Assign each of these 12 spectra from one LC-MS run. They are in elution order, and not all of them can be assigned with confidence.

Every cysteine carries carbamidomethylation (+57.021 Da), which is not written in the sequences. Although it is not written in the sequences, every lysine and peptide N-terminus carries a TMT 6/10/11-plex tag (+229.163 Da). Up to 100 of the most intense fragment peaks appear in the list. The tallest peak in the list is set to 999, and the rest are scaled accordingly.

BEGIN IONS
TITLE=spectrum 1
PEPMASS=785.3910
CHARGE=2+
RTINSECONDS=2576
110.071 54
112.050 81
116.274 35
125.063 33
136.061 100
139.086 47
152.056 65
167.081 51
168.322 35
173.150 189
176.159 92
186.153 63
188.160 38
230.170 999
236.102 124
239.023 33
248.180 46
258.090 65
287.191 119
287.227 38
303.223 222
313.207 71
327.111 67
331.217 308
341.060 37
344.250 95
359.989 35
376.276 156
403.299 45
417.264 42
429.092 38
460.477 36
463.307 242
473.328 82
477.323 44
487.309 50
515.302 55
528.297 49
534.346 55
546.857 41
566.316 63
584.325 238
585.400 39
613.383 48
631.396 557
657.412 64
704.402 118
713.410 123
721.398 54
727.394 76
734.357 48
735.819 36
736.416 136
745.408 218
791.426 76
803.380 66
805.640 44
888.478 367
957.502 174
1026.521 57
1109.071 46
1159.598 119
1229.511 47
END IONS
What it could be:
* TPSS[Phospho]PCPASK, 99%
Chemical formula: C58[13C]8H111N14[15N]2O23PS | Mass error: -0.1 ppm | Intensity explained: 51% | Residues the ladder does not order: P2-S3
Matched peaks: {"230.17": "whole tag", "631.40": "y4", "888.48": "y6", "331.22": "b1", "463.31": "y2", "584.33": "b4-H3PO4", "303.22": "a1", "957.50": "y7-H3PO4", "376.28": "y1", "791.43": "y5", "515.30": "b3", "534.35": "y3", "487.31": "a3", "613.38": "y4-H2O"}

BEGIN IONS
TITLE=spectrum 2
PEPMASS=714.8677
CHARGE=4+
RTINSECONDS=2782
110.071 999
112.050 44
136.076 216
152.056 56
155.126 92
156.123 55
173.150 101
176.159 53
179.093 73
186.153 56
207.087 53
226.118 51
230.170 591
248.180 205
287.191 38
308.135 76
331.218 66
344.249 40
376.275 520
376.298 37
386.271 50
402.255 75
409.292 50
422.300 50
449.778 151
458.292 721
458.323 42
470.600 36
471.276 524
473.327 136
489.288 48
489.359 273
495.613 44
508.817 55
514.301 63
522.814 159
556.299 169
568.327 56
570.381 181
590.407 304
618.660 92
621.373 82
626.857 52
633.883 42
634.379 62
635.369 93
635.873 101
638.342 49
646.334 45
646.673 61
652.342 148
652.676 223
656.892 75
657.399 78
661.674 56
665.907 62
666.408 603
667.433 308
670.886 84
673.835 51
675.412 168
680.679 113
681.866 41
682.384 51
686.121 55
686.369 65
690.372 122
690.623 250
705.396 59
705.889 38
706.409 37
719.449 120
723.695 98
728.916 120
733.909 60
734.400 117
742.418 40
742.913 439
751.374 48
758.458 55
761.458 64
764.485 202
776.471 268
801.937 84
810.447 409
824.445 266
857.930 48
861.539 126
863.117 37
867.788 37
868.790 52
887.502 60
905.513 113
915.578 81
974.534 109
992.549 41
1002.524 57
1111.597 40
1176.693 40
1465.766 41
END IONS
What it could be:
* RKGDEPQASGYHS[Phospho]EGETLK, 95%
Chemical formula: C111[13C]12H198N30[15N]3O42P | Mass error: -0.2 ppm | Intensity explained: 52% | Residues the ladder does not order: K2-D4, P6-Q7, S9-G10, H12-S13
Matched peaks: {"110.07": "immonium H", "458.29": "b4^2+", "230.17": "whole tag", "376.28": "y1", "742.91": "b10^2+", "590.41": "y3", "489.36": "y2", "776.47": "y5", "824.45": "b11^2+", "690.62": "prec-H3PO4^4+ 13C", "136.08": "immonium Y", "556.30": "y8-H3PO4^2+", "522.81": "b5^2+", "449.78": "b4-NH3^2+", "690.37": "prec-H3PO4^4+", "719.45": "y4", "734.40": "b10-NH3^2+", "905.51": "y6", "974.53": "y7-H3PO4", "635.87": "b7^2+ 13C", "635.37": "b7^2+", "670.89": "b8^2+", "915.58": "b4", "514.30": "b5-NH3^2+", "733.91": "b10-H2O^2+", "887.50": "y6-H2O", "705.40": "b9-H2O^2+", "758.46": "y5-H2O", "626.86": "b7-NH3^2+", "226.12": "internal-PQ", "386.27": "b1", "857.93": "y14-H3PO4^2+", "495.61": "b10^3+", "1111.60": "y8-H3PO4", "287.19": "y3-NH3^2+", "705.89": "b9-NH3^2+"}

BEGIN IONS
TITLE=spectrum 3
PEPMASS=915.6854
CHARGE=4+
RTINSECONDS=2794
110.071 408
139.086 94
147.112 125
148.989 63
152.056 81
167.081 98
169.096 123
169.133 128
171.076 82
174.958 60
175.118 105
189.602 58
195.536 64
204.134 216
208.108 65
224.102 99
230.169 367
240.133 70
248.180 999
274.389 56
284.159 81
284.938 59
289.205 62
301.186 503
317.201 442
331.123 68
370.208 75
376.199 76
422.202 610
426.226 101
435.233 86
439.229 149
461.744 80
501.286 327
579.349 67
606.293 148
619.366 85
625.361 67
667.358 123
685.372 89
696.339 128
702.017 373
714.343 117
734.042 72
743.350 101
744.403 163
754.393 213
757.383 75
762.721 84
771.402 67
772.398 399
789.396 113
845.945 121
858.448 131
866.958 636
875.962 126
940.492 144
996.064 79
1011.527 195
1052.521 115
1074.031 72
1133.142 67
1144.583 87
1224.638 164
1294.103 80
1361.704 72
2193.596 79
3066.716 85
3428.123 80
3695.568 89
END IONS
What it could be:
* SPSPSSPAAVNHHSSSDIS[Phospho]PVSNESTSSSPGK, 25%
* SPSPSSPAAVNHHSSSDISPVSNESTSSS[Phospho]PGK, 20%
* SPSPSSPAAVNHHS[Phospho]SSDISPVSNESTSSSPGK, 10%
* SPSPSSPAAVNHHSSS[Phospho]DISPVSNESTSSSPGK, 5%
Matched peaks, assuming the first: {"317.20": "b1", "110.07": "immonium H", "772.40": "b6", "230.17": "whole tag", "501.29": "b3", "754.39": "b6-H2O", "1011.53": "b9", "1224.64": "b11", "744.40": "a6", "940.49": "b8", "696.34": "y12-NH3^2+", "667.36": "b5-H2O", "685.37": "b5", "284.16": "internal-PVS", "1361.70": "b12", "240.13": "internal-PAA", "331.12": "internal-SNE", "289.21": "a1"}

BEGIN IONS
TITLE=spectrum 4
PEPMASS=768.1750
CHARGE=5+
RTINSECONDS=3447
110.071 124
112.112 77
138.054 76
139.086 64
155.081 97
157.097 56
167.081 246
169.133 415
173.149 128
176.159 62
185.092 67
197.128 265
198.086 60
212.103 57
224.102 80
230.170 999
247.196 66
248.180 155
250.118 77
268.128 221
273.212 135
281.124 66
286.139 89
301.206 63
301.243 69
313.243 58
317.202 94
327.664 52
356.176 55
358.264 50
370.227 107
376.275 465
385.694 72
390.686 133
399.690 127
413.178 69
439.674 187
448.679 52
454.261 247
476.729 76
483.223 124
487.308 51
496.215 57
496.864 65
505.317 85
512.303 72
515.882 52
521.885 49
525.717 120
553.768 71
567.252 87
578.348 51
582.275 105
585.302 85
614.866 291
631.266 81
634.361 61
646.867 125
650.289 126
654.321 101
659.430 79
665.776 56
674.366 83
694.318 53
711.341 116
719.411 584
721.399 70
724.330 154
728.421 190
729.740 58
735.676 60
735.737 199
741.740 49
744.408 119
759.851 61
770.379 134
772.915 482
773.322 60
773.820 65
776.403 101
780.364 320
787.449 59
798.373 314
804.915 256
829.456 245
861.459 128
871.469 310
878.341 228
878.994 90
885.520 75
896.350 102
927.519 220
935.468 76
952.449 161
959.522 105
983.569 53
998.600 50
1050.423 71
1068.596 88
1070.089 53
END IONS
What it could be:
* SHMS[Phospho]GSPGPGGSNTAPSTPVIGGSDKPGM[Oxidation]EEK, 98%
Chemical formula: C149[13C]12H262N40[15N]3O58PS2 | Mass error: +0.5 ppm | Intensity explained: 55% | Residues the ladder does not order: S4-S6, P7-G8, P9-G11, S12-T18, P19-V20, G23-D25, P27-M29
Matched peaks: {"230.17": "whole tag", "772.92": "y11-CH4SO^2+", "376.28": "y1", "798.37": "b6-H3PO4", "871.47": "y6-CH4SO", "614.87": "y7-CH4SO^2+", "804.92": "y11^2+", "454.26": "b2", "829.46": "y12-CH4SO^2+", "878.34": "b6-H2O", "268.13": "internal-PST-H2O", "927.52": "y14-CH4SO^2+", "439.67": "b6-H2O^2+", "952.45": "b8-H3PO4", "861.46": "y12^2+", "399.69": "b6-H3PO4^2+", "646.87": "y7^2+", "110.07": "immonium H", "525.72": "b8^2+", "744.41": "y10-CH4SO^2+", "711.34": "b5-H3PO4", "582.28": "b11-H3PO4^2+", "959.52": "y14^2+", "896.35": "b6", "654.32": "b4-H3PO4", "776.40": "y10^2+", "317.20": "b1", "286.14": "internal-PST", "505.32": "y2", "585.30": "b3", "631.27": "b11^2+", "935.47": "y6", "476.73": "b8-H3PO4^2+", "1050.42": "b8", "553.77": "b10-H3PO4^2+", "413.18": "internal-PGGSN", "773.82": "b14-NH3^2+", "634.36": "y3", "773.32": "b14-H2O^2+", "212.10": "internal-GPG", "665.78": "b12-H2O^2+", "356.18": "b5-H3PO4^2+", "327.66": "b4-H3PO4^2+", "448.68": "b6^2+", "487.31": "y2-H2O", "358.26": "y1-H2O"}

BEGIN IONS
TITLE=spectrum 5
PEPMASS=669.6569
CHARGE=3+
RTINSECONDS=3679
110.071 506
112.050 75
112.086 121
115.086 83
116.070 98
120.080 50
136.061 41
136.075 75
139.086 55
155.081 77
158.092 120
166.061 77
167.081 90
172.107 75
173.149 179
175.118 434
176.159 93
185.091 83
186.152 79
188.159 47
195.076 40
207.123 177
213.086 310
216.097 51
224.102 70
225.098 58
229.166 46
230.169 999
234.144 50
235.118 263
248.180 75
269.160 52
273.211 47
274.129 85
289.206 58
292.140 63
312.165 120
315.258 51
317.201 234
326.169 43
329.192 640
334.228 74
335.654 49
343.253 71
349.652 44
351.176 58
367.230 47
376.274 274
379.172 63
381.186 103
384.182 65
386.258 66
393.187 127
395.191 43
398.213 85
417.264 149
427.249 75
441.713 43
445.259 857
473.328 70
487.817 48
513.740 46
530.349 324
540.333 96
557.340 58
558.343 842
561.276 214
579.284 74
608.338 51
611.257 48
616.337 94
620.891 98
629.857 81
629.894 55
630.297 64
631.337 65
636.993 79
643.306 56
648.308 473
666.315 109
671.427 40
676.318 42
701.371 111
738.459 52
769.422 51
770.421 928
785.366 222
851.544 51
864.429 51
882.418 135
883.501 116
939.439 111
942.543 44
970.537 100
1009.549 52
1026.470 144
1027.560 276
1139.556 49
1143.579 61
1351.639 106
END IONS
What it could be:
* SQLPDLSGPHSYS[Phospho]PGR, 98%
Chemical formula: C81[13C]4H133N23[15N]O30P | Mass error: +1.3 ppm | Intensity explained: 73% | Residues the ladder does not order: P4-D5, P9-H10, S11-S13, P14-G15
Matched peaks: {"230.17": "whole tag", "770.42": "b5", "445.26": "b2", "558.34": "b3", "329.19": "y3", "110.07": "immonium H", "648.31": "y6-H3PO4", "175.12": "y1", "530.35": "a3", "213.09": "internal-PD", "1027.56": "b8", "235.12": "internal-PH", "317.20": "b1", "785.37": "y7-H3PO4", "561.28": "y5-H3PO4", "207.12": "internal-PH-CO", "417.26": "a2", "1026.47": "y10-H3PO4", "882.42": "y8-H3PO4", "393.19": "y7-H3PO4^2+", "112.09": "immonium R-NH3", "158.09": "y1-NH3", "312.17": "y3-NH3", "883.50": "b6", "939.44": "y9-H3PO4", "1351.64": "y13-H3PO4", "970.54": "b7", "540.33": "b3-H2O", "398.21": "y4-H3PO4", "185.09": "internal-PD-CO", "636.99": "prec-H3PO4^3+", "155.08": "internal-GP", "136.08": "immonium Y", "427.25": "b2-H2O", "631.34": "b10^2+", "379.17": "internal-SGPH", "292.14": "internal-GPH", "289.21": "a1", "225.10": "internal-HS", "1009.55": "b8-H2O", "1139.56": "y11-H3PO4", "513.74": "y10-H3PO4^2+", "942.54": "a7", "441.71": "y8-H3PO4^2+", "326.17": "internal-LPD", "676.32": "y13-H3PO4^2+"}

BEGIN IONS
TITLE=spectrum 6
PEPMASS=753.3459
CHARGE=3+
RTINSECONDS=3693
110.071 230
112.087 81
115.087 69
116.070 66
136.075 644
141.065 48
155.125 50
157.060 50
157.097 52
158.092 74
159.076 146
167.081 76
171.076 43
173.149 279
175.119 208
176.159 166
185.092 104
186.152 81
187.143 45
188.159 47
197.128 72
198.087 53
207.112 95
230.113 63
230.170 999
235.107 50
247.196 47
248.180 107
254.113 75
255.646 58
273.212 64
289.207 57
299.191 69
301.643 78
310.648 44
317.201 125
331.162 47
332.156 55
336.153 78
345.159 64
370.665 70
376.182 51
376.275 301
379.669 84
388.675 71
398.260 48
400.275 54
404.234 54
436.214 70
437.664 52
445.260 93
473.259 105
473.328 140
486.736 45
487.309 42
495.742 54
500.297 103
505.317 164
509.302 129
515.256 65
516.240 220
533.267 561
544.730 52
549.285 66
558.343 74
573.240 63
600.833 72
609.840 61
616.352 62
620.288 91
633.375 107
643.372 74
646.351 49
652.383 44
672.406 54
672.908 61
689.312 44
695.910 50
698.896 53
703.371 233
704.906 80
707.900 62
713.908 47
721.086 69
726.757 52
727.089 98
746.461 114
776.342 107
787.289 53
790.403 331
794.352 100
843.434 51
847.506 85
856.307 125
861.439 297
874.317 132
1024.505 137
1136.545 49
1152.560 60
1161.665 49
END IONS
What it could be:
* SSS[Phospho]M[Oxidation]SSLTGAYASGIPSSSR, 90%
* SS[Phospho]SM[Oxidation]SSLTGAYASGIPSSSR, 5%
Chemical formula: C86[13C]4H150N24[15N]O38PS | Mass error: +1.0 ppm | Intensity explained: 46% | Residues the ladder does not order: S3-T8, G9-A10
Matched peaks, assuming the first: {"230.17": "whole tag", "136.08": "immonium Y", "533.27": "y5", "790.40": "y8", "861.44": "y9", "703.37": "y7", "516.24": "y5-NH3", "175.12": "y1", "1024.51": "y10", "874.32": "b6-H2O", "317.20": "b1", "473.26": "b3-H3PO4", "794.35": "b6-H3PO4", "620.29": "b4-H3PO4", "112.09": "immonium R-NH3", "158.09": "y1-NH3", "436.21": "y4", "515.26": "y5-H2O", "230.11": "internal-TGA", "1152.56": "y12", "289.21": "a1", "332.16": "y3-NH3", "404.23": "b2", "787.29": "b5-H2O", "843.43": "y9-H2O", "646.35": "y6", "1136.55": "b10-H3PO4"}

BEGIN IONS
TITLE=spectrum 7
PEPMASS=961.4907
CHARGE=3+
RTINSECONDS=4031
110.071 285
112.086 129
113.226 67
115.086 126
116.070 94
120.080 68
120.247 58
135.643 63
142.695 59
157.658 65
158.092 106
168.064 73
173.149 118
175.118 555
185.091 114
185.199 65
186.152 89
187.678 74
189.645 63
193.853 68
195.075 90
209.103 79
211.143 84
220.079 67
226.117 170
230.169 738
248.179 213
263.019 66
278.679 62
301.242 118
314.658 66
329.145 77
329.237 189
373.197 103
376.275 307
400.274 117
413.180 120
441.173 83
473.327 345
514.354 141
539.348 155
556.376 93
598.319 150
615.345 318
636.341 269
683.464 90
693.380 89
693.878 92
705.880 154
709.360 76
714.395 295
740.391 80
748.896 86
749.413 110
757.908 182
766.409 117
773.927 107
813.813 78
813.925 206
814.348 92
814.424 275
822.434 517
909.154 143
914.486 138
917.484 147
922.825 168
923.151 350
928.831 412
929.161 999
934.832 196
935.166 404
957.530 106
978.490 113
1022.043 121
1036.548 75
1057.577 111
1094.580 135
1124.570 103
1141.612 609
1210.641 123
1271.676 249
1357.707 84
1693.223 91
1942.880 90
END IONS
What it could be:
* VARPTSSEVDRFS[Phospho]PSGSVVPLTER, 90%
Chemical formula: C118[13C]4H202N34[15N]O43P | Mass error: -1.2 ppm | Intensity explained: 49% | Residues the ladder does not order: P4-E8, V9-D10, F12-S13, P14-S15, G16-V19, P20-E23
Matched peaks: {"929.16": "prec-H3PO4^3+ 13C", "230.17": "whole tag", "1141.61": "y11", "175.12": "y1", "822.43": "b13-H3PO4^2+", "928.83": "prec-H3PO4^3+", "615.35": "y5", "714.40": "b11^2+", "636.34": "b10^2+", "1271.68": "b10", "329.24": "b1", "539.35": "b3-NH3", "705.88": "b11-NH3^2+", "598.32": "y5-NH3", "914.49": "b15-H3PO4^2+", "112.09": "immonium R-NH3", "1210.64": "y12-H3PO4", "301.24": "a1", "400.27": "b2", "1057.58": "b8", "957.53": "y9", "158.09": "y1-NH3", "556.38": "b3", "1357.71": "y13-H3PO4", "329.15": "internal-PSGS", "120.08": "immonium F"}

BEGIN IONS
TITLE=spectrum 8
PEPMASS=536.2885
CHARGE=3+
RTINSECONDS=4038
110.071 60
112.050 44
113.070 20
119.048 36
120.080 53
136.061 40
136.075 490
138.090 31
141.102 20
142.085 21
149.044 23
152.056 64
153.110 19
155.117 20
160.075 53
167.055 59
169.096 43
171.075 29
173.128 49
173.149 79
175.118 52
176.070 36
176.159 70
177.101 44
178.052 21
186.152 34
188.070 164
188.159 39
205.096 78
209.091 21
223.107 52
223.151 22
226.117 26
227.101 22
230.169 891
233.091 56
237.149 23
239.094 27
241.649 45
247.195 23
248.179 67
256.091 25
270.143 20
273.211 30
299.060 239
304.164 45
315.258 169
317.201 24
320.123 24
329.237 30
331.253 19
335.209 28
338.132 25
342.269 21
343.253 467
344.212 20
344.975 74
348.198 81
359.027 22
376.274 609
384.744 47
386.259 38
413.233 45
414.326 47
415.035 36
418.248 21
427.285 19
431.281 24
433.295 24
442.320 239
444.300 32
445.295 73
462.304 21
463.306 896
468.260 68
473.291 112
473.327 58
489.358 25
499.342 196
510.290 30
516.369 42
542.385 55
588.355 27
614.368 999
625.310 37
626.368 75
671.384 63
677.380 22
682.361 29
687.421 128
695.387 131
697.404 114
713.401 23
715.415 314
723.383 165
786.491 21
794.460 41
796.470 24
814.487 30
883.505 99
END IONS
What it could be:
* LVGDTVS[Phospho]YSK, 99%
Chemical formula: C63[13C]8H118N13[15N]2O24P | Mass error: +1.0 ppm | Intensity explained: 65% | Residues the ladder does not order: none
Matched peaks: {"614.37": "b4", "463.31": "y2", "230.17": "whole tag", "376.27": "y1", "136.08": "immonium Y", "343.25": "b1", "715.42": "b5", "442.32": "b2", "499.34": "b3", "315.26": "a1", "695.39": "y4-H3PO4", "687.42": "a5", "697.40": "b5-H2O", "883.51": "b7-H3PO4", "348.20": "y4-H3PO4^2+", "626.37": "y3", "445.30": "y2-H2O", "414.33": "a2", "794.46": "y5-H3PO4", "814.49": "b6", "796.47": "b6-H2O", "223.15": "y2-H2O^2+", "786.49": "a6"}

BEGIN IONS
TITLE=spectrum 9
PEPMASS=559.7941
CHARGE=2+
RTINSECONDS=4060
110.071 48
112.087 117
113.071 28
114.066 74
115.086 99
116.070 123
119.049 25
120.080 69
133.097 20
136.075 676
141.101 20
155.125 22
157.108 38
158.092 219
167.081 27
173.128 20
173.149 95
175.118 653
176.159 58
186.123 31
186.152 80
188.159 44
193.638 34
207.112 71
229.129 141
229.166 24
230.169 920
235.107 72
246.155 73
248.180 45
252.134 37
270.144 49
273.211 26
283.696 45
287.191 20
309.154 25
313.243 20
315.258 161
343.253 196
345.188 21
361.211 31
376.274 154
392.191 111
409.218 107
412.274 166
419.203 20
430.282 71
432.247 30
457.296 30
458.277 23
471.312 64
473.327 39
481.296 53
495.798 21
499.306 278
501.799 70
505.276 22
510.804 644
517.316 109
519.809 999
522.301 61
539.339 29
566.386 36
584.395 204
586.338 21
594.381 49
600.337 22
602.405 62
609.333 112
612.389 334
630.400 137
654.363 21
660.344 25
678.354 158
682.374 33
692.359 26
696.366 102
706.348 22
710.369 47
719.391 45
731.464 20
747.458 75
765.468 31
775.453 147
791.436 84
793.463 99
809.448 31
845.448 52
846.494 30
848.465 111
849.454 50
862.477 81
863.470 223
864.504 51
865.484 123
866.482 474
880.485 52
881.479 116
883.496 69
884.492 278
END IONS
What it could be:
* IS[Phospho]SIYAR, 95%
* ISS[Phospho]IYAR, 5%
Chemical formula: C44[13C]4H81N11[15N]O16P | Mass error: +0.1 ppm | Intensity explained: 48% | Residues the ladder does not order: none
Matched peaks, assuming the first: {"230.17": "whole tag", "136.08": "immonium Y", "175.12": "y1", "510.80": "prec-H3PO4^2+", "612.39": "b4-H3PO4", "499.31": "b3-H3PO4", "158.09": "y1-NH3", "343.25": "b1", "412.27": "b2-H3PO4", "315.26": "a1", "678.35": "y6-H3PO4", "775.45": "b5-H3PO4", "229.13": "y2-NH3", "112.09": "immonium R-NH3", "609.33": "y5", "392.19": "y3-NH3", "409.22": "y3", "246.16": "y2", "522.30": "y4", "710.37": "b4", "157.11": "y1-H2O", "682.37": "a4", "846.49": "b6-H3PO4", "692.36": "b4-H2O", "505.28": "y4-NH3"}

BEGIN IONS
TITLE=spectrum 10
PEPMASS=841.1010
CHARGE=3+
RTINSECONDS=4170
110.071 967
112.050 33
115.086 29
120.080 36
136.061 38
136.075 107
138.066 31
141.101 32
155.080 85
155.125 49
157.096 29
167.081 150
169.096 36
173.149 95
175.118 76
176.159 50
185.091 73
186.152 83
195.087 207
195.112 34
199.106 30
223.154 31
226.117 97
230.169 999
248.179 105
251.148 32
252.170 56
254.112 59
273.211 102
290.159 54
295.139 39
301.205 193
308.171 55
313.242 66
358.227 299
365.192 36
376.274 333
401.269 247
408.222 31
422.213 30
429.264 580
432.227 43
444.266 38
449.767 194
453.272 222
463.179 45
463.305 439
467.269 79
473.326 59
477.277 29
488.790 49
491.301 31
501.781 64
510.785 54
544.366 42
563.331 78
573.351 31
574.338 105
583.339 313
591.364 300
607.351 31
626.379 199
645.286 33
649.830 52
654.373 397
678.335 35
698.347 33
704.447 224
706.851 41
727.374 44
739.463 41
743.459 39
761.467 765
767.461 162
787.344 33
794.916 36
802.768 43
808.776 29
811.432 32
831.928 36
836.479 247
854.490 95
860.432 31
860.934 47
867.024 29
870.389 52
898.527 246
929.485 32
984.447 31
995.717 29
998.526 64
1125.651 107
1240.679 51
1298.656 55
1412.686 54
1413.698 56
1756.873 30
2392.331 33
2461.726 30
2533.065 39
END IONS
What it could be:
* AGAPGALS[Phospho]PSYDGGLHGLQSK, 55%
* AGAPGALSPS[Phospho]YDGGLHGLQSK, 40%
Matched peaks, assuming the first: {"230.17": "whole tag", "110.07": "immonium H", "761.47": "y5", "429.26": "b3", "463.31": "y2", "654.37": "b6", "376.27": "y1", "583.34": "b5", "591.36": "y3", "358.23": "b2", "836.48": "b8-H3PO4", "401.27": "a3", "898.53": "y6", "704.45": "y4", "195.09": "internal-HG", "626.38": "a6", "449.77": "y6^2+", "301.21": "b1", "767.46": "b7", "167.08": "internal-PS-H2O", "1125.65": "y9", "136.08": "immonium Y", "574.34": "y3-NH3", "273.21": "a1", "226.12": "internal-GAP", "155.08": "internal-PG", "563.33": "y9^2+", "185.09": "internal-PS", "1413.70": "b14-H3PO4 13C", "308.17": "internal-GLH", "1298.66": "b12-H3PO4", "1412.69": "b14-H3PO4", "1240.68": "y10", "860.93": "b17-H3PO4^2+ 13C", "463.18": "internal-PSYD", "739.46": "a7", "743.46": "y5-H2O", "365.19": "internal-GGLH", "169.10": "internal-AP", "831.93": "b16-H3PO4^2+", "698.35": "y18^3+", "141.10": "internal-AP-CO", "251.15": "internal-LH", "223.15": "y2-H2O^2+", "860.43": "b17-H3PO4^2+", "573.35": "y3-H2O", "157.10": "internal-PS-CO"}

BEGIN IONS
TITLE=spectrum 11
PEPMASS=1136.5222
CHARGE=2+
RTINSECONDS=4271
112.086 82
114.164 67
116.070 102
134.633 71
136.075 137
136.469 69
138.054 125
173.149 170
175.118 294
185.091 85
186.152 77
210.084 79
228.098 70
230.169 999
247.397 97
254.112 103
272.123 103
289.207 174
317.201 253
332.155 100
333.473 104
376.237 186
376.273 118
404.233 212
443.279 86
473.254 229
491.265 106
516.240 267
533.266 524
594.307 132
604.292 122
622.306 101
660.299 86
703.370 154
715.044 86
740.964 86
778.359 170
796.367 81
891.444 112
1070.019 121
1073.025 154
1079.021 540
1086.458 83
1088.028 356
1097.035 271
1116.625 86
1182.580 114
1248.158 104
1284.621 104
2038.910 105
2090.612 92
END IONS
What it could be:
* SSSMSSLT[Phospho]GAYTSGIPSSSR, 75%
* SSSMS[Phospho]SLTGAYTSGIPSSSR, 10%
* SSSMSS[Phospho]LTGAYTSGIPSSSR, 5%
Matched peaks, assuming the first: {"230.17": "whole tag", "533.27": "y5", "175.12": "y1", "516.24": "y5-NH3", "317.20": "b1", "473.25": "b3-H2O", "404.23": "b2", "376.24": "a2", "289.21": "a1", "778.36": "b6-H2O", "703.37": "y7", "136.08": "immonium Y", "594.31": "a4", "604.29": "b4-H2O", "1182.58": "y12", "891.44": "y9", "491.27": "b3", "254.11": "internal-PSS-H2O", "272.12": "internal-PSS", "622.31": "b4", "332.16": "y3-NH3", "112.09": "immonium R-NH3", "796.37": "b6"}

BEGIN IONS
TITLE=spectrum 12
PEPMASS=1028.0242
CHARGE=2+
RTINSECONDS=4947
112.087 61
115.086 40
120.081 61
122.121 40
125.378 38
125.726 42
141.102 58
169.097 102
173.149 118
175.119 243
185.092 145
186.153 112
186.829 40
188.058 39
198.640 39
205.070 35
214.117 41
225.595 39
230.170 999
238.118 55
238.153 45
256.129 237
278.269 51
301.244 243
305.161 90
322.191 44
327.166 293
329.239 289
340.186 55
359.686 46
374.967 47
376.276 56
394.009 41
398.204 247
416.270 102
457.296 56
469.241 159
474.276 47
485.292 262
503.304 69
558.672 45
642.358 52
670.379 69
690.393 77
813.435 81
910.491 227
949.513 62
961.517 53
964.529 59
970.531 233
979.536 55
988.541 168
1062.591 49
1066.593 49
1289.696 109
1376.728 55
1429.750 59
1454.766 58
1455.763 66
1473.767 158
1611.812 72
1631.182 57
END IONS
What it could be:
* VSSPS[Phospho]PELGTTPASIFR, 90%
* VSS[Phospho]PSPELGTTPASIFR, 5%
Chemical formula: C85[13C]4H145N21[15N]O31P | Mass error: +2.4 ppm | Intensity explained: 46% | Residues the ladder does not order: P4-E7, G9-T11, P12-I15
Matched peaks, assuming the first: {"230.17": "whole tag", "329.24": "b1", "485.29": "b3-H2O", "301.24": "a1", "175.12": "y1", "256.13": "internal-PAS", "416.27": "b2", "305.16": "y2-NH3", "690.39": "y6", "503.30": "b3", "1455.76": "y14-H3PO4 13C", "949.51": "y9", "120.08": "immonium F", "112.09": "immonium R-NH3", "1454.77": "y14-H3PO4", "340.19": "internal-PEL", "238.12": "internal-PAS-H2O", "1062.59": "y10", "322.19": "y2"}

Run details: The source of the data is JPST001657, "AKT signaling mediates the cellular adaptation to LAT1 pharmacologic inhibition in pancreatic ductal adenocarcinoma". Sampled organism(s): Homo sapiens. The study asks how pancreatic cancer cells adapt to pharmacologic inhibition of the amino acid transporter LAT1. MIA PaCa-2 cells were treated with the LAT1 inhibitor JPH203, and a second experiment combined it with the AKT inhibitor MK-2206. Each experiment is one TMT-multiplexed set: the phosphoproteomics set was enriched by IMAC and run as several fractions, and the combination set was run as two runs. The digesting enzyme was trypsin. The instrument in this experiment was Q Exactive.